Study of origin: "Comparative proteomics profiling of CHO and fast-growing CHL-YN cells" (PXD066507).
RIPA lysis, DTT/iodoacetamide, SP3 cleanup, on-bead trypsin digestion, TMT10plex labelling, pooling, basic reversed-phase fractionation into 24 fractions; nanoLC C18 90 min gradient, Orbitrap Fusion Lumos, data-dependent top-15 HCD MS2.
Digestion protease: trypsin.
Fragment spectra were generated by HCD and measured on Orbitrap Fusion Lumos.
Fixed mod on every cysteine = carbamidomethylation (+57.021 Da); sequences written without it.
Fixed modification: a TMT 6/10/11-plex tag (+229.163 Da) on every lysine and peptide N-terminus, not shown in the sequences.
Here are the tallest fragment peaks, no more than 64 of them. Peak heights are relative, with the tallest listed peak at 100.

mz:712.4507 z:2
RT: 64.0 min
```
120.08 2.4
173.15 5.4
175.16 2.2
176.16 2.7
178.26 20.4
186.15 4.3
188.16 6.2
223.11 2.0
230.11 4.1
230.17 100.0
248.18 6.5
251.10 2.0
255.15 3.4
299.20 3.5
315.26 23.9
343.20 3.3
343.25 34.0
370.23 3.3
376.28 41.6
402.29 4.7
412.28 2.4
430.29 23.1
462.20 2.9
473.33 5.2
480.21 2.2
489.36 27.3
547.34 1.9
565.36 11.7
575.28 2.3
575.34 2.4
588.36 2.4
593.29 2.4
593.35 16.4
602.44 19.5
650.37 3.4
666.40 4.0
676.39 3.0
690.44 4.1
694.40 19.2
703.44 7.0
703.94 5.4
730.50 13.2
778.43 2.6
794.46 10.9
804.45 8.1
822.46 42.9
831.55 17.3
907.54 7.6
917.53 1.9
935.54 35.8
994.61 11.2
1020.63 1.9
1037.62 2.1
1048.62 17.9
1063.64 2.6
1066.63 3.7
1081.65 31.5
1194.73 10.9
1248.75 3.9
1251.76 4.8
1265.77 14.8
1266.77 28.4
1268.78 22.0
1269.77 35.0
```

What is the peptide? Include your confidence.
{"LSYTQLLK": "99%"}

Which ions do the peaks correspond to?
- y1, 376.28
- y2, 489.36
- y3, 602.44
- y4, 730.50
- y5, 831.55
- y6, 994.61
- y7, 1081.65
- b1, 343.25
- b2, 430.29
- b3, 593.35
- b4, 694.40
- b5, 822.46
- b6, 935.54
- b7, 1048.62
- y7-H2O, 1063.64
- b2-H2O, 412.28
- b3-H2O, 575.34
- b4-H2O, 676.39
- b5-H2O, 804.45
- b6-H2O, 917.53
- a1, 315.26
- a2, 402.29
- a3, 565.36
- a4, 666.40
- a5, 794.46
- a6, 907.54
- a7, 1020.63
- prec-H2O^2, 703.44
- prec-NH3^2, 703.94
- int. SY-CO, 223.11
- int. TQ, 230.11
- int. SY, 251.10
- int. TQL, 343.20
- int. SYTQ, 480.21
- cleaved tag, 230.17

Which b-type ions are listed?
b1, b2, b3, b4, b5, b6 and b7.

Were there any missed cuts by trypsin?
None were missed.

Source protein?
Plectin (PLEC, Q9JI55), residues 3781 to 3788; the same sequence is also encoded elsewhere (other genes: 2).

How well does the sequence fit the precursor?
Expected m/z 712.4499; deviation +1.2 ppm.